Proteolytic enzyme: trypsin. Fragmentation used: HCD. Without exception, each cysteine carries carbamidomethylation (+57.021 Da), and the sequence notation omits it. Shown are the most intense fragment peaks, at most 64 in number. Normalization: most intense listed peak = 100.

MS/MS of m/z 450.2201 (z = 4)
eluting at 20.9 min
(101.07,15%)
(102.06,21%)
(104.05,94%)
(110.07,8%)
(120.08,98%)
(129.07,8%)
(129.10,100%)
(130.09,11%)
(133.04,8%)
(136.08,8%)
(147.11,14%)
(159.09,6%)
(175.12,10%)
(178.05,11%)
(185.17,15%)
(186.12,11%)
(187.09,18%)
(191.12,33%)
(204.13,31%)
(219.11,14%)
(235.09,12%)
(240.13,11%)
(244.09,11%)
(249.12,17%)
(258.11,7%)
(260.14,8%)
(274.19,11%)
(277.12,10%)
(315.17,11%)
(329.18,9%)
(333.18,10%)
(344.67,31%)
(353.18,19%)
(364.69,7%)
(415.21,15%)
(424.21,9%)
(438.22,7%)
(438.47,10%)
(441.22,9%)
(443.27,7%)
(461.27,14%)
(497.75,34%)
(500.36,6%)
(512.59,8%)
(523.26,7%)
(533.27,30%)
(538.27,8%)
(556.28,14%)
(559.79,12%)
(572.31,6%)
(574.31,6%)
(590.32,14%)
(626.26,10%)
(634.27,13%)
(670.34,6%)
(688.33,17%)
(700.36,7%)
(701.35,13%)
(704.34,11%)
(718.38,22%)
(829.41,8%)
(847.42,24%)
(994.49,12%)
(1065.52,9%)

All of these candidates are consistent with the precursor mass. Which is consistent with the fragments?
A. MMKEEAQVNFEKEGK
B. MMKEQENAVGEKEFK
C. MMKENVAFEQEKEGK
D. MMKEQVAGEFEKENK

Final answer: C, MMKENVAFEQEKEGK.

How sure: high
Ion assignments:
ion	m/z
immonium Q	101.07
immonium E	102.06
immonium M	104.05
immonium F	120.08
y1-H2O	129.10
y1-NH3	130.09
y1	147.11
y2-H2O	186.12
b3-H2O^2	187.09
int. AF-CO	191.12
y2	204.13
int. AF	219.11
a2	235.09
int. EN	244.09
int. FE-CO	249.12
int. EQ	258.11
int. MK	260.14
int. FE	277.12
y3-H2O	315.17
y3	333.18
y7-H2O^2	415.21
y7^2	424.21
y4-H2O	443.27
y4	461.27
y8^2	497.75
y13^3	512.59
y9^2	533.27
y14^3	556.28
y5-H2O	572.31
y5	590.32
b5	634.27
y6-H2O	700.36
y6-NH3	701.35
y12^2	704.34
y6	718.38
y7-H2O	829.41
y7	847.42
y8	994.49
y9	1065.52